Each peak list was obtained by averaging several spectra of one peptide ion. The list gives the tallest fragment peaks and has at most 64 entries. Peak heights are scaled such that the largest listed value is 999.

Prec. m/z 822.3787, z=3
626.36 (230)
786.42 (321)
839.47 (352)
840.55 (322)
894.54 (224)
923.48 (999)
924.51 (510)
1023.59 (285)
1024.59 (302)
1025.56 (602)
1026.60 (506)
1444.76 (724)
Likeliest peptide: HDETAAVGAAVGVDFADEEDYRK, 60%; other, 40%
Annotated peaks: y6+ = 839.47, b10+ = 923.48, b10+ isotope = 924.51, y8+ = 1025.56

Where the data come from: The sample was prepared from Zea mays. Fragment ions were generated by HCD. MS2 resolution: low (0.5 m/z tolerance).